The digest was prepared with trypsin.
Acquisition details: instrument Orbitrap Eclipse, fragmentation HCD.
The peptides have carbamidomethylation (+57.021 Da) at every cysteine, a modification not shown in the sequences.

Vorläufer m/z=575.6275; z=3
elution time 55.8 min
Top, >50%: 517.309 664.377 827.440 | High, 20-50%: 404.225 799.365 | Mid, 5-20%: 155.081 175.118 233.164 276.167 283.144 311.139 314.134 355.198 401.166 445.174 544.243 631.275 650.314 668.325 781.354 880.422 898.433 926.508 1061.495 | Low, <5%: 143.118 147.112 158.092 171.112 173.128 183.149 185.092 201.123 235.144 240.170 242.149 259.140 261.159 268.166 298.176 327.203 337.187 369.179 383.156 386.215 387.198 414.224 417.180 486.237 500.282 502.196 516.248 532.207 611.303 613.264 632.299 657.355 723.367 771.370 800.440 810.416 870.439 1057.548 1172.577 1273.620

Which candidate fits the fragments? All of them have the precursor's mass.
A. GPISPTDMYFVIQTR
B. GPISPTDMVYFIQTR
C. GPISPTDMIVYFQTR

B
Matched b and y ions per candidate: 13 for A, 18 for B and 12 for C.

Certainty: 99%
Peaks accounted for:
155.081  b2
158.092  y1-NH3
173.128  internal IS-CO
175.118  y1
185.092  internal SP
201.123  internal IS
233.164  internal FI-CO
240.170  a3
242.149  internal IQ
259.140  y2-NH3
261.159  internal FI
268.166  b3
276.167  y2
283.144  internal YF-CO
298.176  internal PIS
311.139  internal YF
314.134  internal PTD
327.203  a4
337.187  b4-H2O
355.198  b4
386.215  y3-H2O
387.198  y3-NH3
401.166  internal SPTD
404.225  y3
414.224  y6++
445.174  internal PTDM
500.282  y4-NH3
517.309  y4
544.243  internal PTDMV
611.303  internal PISPTD
650.314  b7-H2O
664.377  y5
668.325  b7
771.370  a8
781.354  b8-H2O
799.365  b8
810.416  y6-NH3
827.440  y6
870.439  a9
880.422  b9-H2O
898.433  b9
926.508  y7
1057.548  y8
1061.495  b10
1172.577  y9
1273.620  y10